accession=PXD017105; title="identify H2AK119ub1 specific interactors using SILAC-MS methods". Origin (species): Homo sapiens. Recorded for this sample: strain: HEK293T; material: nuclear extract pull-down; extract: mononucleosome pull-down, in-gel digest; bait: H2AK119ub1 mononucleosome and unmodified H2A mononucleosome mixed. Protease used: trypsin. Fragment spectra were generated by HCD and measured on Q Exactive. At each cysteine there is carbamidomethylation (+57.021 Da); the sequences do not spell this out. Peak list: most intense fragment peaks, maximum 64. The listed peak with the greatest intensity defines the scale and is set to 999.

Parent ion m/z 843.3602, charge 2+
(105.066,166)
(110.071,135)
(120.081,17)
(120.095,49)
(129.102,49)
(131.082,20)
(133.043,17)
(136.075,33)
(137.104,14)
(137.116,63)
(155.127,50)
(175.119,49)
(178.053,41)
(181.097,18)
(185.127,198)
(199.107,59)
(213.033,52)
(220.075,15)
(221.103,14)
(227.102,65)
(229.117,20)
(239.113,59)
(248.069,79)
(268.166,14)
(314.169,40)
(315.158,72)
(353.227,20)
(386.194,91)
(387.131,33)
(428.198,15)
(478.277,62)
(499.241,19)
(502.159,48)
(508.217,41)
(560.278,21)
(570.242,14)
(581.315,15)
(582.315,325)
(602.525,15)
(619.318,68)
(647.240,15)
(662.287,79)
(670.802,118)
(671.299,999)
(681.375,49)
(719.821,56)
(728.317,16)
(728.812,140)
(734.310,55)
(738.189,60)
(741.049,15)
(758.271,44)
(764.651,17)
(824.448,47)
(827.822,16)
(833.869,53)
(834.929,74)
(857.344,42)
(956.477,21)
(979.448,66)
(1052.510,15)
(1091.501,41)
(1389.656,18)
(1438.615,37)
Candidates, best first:
* SCPECDQQVPVACK[Label:13C(6)15N(2)] 0.99
Mods: a heavy SILAC label on K14
Molecular formula: C60[13C]6H108N18[15N]2O25S3
Calculated mass: 1684.7099 Da
Explained intensity: 51%
Backbone bonds with an ion: 8 of 13
Source protein: UPF0547 protein C16orf87 (C16orf87, Q6PH81)
Residues: 15-28
Species: Homo sapiens
Precursor neutral mass: 1684.706 Da
Residues the ladder does not order: S1-C2, E4-C5, D6-Q8, P10-V11
Matched peaks: [(671.299, "y11^2+"), (582.315, "y5"), (386.194, "y3"), (248.069, "b2"), (662.287, "y11-H2O^2+"), (315.158, "y2"), (227.102, "int(PE)"), (137.116, "y1-H2O"), (199.107, "int(PE-CO)"), (719.821, "y12^2+"), (155.127, "y1"), (681.375, "y6"), (502.159, "int(PECD)"), (758.271, "int(PECDQQ)"), (387.131, "int(CPE)"), (133.043, "Imm-C(cam)"), (428.198, "int(PVAC)"), (220.075, "a2"), (1052.510, "y9"), (268.166, "int(PVA)")]